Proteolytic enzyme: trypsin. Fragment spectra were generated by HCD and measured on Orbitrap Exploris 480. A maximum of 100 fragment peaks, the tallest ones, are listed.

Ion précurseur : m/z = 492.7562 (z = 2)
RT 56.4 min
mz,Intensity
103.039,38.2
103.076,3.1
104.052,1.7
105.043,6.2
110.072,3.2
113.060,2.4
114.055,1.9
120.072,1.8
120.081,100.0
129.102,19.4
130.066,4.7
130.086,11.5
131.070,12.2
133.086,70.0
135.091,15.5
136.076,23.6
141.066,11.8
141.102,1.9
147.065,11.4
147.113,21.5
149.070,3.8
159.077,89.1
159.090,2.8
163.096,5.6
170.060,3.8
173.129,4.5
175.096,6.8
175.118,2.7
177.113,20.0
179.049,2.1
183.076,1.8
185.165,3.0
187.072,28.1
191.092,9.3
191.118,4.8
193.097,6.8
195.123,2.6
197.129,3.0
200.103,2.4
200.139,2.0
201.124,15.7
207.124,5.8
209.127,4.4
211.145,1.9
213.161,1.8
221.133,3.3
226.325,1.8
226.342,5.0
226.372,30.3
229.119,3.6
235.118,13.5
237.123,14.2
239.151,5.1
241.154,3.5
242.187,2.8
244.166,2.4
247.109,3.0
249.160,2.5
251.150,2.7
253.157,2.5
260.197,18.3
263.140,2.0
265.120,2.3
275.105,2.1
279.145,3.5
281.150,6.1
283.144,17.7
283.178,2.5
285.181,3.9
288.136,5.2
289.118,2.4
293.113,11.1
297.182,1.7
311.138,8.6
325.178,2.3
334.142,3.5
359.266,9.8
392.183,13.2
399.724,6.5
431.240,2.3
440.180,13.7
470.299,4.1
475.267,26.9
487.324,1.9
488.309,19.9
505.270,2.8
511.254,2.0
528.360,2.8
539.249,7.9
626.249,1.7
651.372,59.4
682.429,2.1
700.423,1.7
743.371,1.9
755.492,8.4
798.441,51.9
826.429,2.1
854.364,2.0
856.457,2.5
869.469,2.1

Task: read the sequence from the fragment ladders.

The precursor at m/z 492.7562 with charge 2+ has a neutral mass of 983.498 Da.

Here is the y series, read from the C-terminus and starting from water plus a proton (19.018):
y1 147.113: +128.095 = K
y2 260.197: +113.084 = L/I
y3 359.266: +99.069 = V
y4 488.309: +129.043 = E
y5 651.372: +163.063 = Y
y6 798.441: +147.069 = F
Subtracting the last y ion from MH+: 186.06 = maybe W, or A + D, or E + G; order not shown

b series read N-terminus first; origin at a proton (1.007):
b(n) 187.072: +186.065 = maybe W, or A + D, or E + G; order not shown
b(n) 334.142: +147.070 = F
b(n) 626.249: +292.107 = maybe E + Y; order not shown
From the last b ion to the whole peptide (MH+, less water): 340.25 = a gap of unknown composition

Sequence with mass gaps: [186.065]FYEVLK. Mass does not tell L from I, so L stands for either.

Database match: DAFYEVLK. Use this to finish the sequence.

186.065: DA, 186.064 by calculation
The whole peptide comes to 983.496 Da, against 983.498 measured.

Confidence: 99%
Assignments:
imm F	120.081
y1-H2O+	129.102
y1-NH3+	130.086
imm Y	136.076
y1+	147.113
a2+	159.077
internal-VL-CO	185.165
b2+	187.072
internal-EV-CO	201.124
internal-VL	213.161
internal-EV	229.119
y2-H2O+	242.187
y2+	260.197
internal-YE-CO	265.120
internal-YE-H2O	275.105
internal-FY-CO	283.144
internal-YE	293.113
internal-FY	311.138
b3+	334.142
y3+	359.266
internal-YEV	392.183
y6++	399.724
internal-FYE	440.180
y4-H2O+	470.299
y4+	488.309
internal-YEVL	505.270
internal-FYEV	539.249
b5+	626.249
y5+	651.372
y6+	798.441